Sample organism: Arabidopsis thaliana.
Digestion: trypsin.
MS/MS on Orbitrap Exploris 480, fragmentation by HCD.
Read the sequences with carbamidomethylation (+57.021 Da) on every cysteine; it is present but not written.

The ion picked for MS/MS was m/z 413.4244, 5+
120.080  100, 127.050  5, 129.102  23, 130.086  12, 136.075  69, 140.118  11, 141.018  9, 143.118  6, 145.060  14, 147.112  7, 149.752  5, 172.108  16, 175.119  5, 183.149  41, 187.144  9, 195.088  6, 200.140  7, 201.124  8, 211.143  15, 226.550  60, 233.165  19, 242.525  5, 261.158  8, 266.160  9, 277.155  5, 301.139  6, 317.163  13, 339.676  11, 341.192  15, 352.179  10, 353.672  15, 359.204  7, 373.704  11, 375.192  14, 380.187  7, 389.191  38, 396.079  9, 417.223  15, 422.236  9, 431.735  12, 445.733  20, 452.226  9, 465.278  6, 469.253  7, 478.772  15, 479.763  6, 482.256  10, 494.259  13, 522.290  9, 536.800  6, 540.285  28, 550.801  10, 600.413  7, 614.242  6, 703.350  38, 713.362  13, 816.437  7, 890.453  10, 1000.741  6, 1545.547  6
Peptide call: GSGGGRPHALPIFLYAQGHK (prob. 0.99)
Mods: none; Mass error: -0.2 ppm; Intensity explained: 64%; Cleavages seen: 12 of 19; Residues whose order the peaks leave open: G1-S2, G3-H8, G18-H19
Labelled peaks: 120.080 imm. F, 127.050 b2-H2O, 129.102 y1-H2O, 130.086 y1-NH3, 136.075 imm. Y, 145.060 b2, 147.112 y1, 183.149 LP-CO internal, 195.088 GH internal, 211.143 LP internal, 233.165 IF-CO internal, 261.158 IF internal, 266.160 y2-H2O, 277.155 LY internal, 341.192 y3, 352.179 y6++, 353.672 b8++, 380.187 b9-H2O++, 389.191 b9++, 445.733 b10++, 452.226 y4-NH3, 469.253 y4, 482.256 y8++, 494.259 b11++, 540.285 y5, 550.801 b12++, 703.350 y6, 816.437 y7, 890.453 b10